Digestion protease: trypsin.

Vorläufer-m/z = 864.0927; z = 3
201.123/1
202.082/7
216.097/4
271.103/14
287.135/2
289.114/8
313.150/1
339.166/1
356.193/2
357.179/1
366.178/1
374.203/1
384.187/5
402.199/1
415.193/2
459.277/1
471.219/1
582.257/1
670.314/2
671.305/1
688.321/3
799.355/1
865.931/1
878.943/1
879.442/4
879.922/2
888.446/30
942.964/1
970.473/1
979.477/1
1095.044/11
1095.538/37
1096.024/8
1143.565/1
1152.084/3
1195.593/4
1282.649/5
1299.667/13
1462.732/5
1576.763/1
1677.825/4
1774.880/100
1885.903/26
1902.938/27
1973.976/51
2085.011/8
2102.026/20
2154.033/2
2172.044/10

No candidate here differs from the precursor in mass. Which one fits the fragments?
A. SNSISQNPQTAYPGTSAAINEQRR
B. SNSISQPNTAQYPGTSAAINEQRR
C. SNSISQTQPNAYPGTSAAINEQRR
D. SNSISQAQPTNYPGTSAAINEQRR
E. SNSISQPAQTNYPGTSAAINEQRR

D fits best. Matched b and y ions: 9 for A, 9 for B, 9 for C, 14 for D and 11 for E.

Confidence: 0.99
Explained peaks: y16 at 1774.880, y18 at 1973.976, y17 at 1902.938, y17-NH3 at 1885.903, y19 at 2102.026, b3-H2O at 271.103, y12 at 1299.667, y20++ at 1095.044, y20-NH3 at 2172.044, b3 at 289.114, y19-NH3 at 2085.011, b2 at 202.082, y12-NH3 at 1282.649, y13 at 1462.732, b4-H2O at 384.187, y15 at 1677.825, internal SQ at 216.097, b7 at 688.321, internal SQA at 287.135, internal SQAQ at 415.193, b7-H2O at 670.314, y3 at 459.277, b7-NH3 at 671.305, y16-H2O++ at 878.943, internal SI at 201.123, b4 at 402.199, internal PTN at 313.150, a4 at 374.203, y14 at 1576.763, b8-NH3 at 799.355, y17-H2O++ at 942.964, b5-H2O at 471.219